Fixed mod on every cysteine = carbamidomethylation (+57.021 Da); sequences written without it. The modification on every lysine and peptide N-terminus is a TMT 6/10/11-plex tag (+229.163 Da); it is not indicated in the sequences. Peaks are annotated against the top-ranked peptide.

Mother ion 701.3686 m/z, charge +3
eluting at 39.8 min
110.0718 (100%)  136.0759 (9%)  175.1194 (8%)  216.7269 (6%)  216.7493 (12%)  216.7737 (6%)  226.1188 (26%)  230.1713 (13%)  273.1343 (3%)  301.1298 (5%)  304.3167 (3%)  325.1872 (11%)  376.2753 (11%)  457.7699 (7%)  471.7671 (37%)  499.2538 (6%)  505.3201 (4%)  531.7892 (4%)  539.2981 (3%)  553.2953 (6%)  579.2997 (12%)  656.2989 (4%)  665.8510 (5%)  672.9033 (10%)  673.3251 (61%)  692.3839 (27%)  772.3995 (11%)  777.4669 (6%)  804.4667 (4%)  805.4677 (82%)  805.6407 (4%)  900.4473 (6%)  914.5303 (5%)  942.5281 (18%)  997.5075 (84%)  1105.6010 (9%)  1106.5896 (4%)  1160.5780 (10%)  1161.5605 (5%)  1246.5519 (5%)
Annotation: [(175.1194, "y1"), (673.3251, "y7"), (772.3995, "y8"), (900.4473, "y9"), (997.5075, "y10"), (499.2538, "y10++"), (1160.5780, "y11"), (579.2997, "b3"), (692.3839, "b4"), (805.4677, "b5"), (942.5281, "b6"), (471.7671, "b6++"), (1105.6010, "b7"), (553.2953, "b7++"), (665.8510, "b9++"), (656.2989, "y7-NH3"), (914.5303, "a6"), (226.1188, "int. PQ"), (273.1343, "int. HY-CO"), (301.1298, "int. HY"), (325.1872, "int. PQV"), (110.0718, "imm(H)"), (136.0759, "imm(Y)"), (230.1713, "whole tag")]
Interpretation: YGELLHYPQVPGGTGER (prob. 0.99)
Bonds covered: 9 of 16
Residues the ladder does not order: Y1-E3, P11-E16

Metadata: The sample comes from Rattus norvegicus. Conditions of this sample: material: adenohypophysis; multiplexed conditions: negative control and GnRH (gonadorelin) treated. Digestion was done with trypsin. Mass spectrometer Q Exactive HF, fragmentation HCD.